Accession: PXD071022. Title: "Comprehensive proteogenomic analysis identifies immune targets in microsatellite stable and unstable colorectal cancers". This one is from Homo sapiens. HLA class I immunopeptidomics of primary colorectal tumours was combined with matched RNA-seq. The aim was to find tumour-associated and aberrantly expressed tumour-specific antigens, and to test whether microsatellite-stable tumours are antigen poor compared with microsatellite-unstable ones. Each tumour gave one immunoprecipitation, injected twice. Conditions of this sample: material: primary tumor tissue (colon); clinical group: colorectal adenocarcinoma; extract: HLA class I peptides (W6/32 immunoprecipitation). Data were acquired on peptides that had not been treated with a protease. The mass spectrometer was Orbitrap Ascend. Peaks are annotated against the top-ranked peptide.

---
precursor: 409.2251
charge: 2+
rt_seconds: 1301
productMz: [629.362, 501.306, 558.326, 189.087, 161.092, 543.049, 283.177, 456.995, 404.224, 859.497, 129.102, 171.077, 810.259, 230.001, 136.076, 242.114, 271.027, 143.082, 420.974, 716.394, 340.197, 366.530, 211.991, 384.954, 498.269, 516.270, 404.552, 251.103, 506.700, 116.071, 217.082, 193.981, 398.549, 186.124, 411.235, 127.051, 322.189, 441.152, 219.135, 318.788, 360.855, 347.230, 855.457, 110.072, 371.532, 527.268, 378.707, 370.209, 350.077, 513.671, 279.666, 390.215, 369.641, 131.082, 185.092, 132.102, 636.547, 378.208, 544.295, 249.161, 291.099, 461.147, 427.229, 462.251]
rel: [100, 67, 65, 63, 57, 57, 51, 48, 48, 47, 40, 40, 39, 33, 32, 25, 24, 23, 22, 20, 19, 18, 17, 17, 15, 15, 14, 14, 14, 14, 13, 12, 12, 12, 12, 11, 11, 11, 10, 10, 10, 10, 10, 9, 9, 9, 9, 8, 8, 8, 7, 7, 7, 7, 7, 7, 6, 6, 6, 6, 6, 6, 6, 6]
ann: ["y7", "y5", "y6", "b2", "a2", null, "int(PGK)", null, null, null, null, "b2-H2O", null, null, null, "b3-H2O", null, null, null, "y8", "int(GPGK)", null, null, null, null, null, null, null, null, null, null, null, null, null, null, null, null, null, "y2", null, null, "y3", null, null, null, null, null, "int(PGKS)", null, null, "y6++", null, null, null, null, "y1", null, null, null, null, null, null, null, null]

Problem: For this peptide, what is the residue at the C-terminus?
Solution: Leucine or isoleucine, i.e. L/I.

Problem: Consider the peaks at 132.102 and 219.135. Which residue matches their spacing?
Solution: gap=87.033; residue=serine (S); residue mass=87.032

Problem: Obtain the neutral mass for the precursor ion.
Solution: The value is 816.436 Da, the product of (m/z − 1.00728) and 2.

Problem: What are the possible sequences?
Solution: TSAGPGKSL (very high)

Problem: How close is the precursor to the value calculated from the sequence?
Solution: m/z calculated: 409.2243. Resulting error: +1.9 ppm.